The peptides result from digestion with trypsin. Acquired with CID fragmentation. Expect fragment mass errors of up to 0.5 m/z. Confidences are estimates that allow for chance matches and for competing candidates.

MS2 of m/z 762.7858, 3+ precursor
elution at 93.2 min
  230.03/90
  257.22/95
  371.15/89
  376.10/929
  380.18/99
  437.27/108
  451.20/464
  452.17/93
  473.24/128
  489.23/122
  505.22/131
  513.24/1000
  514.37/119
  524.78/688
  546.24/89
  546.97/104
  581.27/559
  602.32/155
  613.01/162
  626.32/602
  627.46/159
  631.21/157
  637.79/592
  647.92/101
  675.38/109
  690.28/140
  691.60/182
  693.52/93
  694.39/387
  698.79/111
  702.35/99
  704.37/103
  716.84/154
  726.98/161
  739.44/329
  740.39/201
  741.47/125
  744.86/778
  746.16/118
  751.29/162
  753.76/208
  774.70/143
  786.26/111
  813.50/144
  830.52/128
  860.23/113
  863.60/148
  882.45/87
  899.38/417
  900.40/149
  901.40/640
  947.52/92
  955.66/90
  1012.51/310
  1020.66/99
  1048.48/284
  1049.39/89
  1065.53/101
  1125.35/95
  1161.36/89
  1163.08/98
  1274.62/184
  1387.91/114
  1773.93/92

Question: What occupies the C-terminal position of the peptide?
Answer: Residue: lysine (K).

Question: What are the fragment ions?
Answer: 376.10: y_1 +K[+229.1629] | 513.24: y_2 +H | 257.22: y_2²⁺ | 626.32: y_3 +L | 739.44: y_4 +L | 899.38: y_5 +C[+57.0215] | 1012.51: y_6 +L | 693.52: y_9²⁺ +FLL | 631.21: b_4 | 702.35: b_5 +A | 380.18: b_6²⁺ +G | 901.40: b_8 +AA | 451.20: b_8²⁺ | 1048.48: b_9 +F | 524.78: b_9²⁺ | 581.27: b_10²⁺ +L | 1274.62: b_11 +L | 637.79: b_11²⁺ | 694.39: b_12²⁺ +L | 774.70: b_13²⁺ +C[+57.0215] | 1773.93: b_15 +LL | 882.45: y_5-NH3 | 514.37: y_2+i | 627.46: y_3+i | 740.39: y_4+i | 900.40: y_5+i | 1049.39: b_9+i

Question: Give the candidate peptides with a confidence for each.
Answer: [+229.1629]-NSSLAGAAFLLLC[+57.0215]LLHK[+229.1629] (almost certain)

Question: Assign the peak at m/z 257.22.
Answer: That peak, m/z 257.22, is y_2²⁺: the last 2 residues (HK), charge 2+.

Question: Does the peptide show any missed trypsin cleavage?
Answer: Missed cleavages: none.

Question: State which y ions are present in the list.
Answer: y1, y2, y3, y4, y5, y6 and y9.

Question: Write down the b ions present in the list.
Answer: b4, b5, b6, b8, b9, b10, b11, b12, b13 and b15.